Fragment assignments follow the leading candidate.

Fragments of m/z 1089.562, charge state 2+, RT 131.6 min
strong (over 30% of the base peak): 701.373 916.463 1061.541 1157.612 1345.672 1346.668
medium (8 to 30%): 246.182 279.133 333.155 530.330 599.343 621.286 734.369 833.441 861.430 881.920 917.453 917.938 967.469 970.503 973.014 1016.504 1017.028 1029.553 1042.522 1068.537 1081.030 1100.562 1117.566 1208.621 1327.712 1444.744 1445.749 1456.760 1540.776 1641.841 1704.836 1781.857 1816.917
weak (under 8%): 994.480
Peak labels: 246.182 y2 +VK | 530.330 y5 +NAV | 861.430 y8 +SED | 1061.541 y10 +SI | 1208.621 y11 +F | 1345.672 y12 +H | 1444.744 y13 +V | 621.286 b5 | 734.369 b6 +I | 833.441 b7 +V | 970.503 b8 +H | 1117.566 b9 +F | 881.920 b15++ | 1016.504 b18++ +AVV | 1346.668 y12 iso1 | 1445.749 y13 iso1
Shortlist:
* SFKEEIVHFSISEDNAVVK | near certain, 99%
Modifications: none
Molecular formula: C98H152N24O32
Share of listed intensity explained: 44%
Bonds covered: 10 of 18
Protein: Small subunit processome component 20 homolog (UTP20, O75691)
Organism: Homo sapiens
Precursor neutral mass: 2177.109 Da

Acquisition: The sample was sourced from Homo sapiens. Experimental condition: strain: LoVo. The protease used was trypsin. Note that fragmentation was by HCD.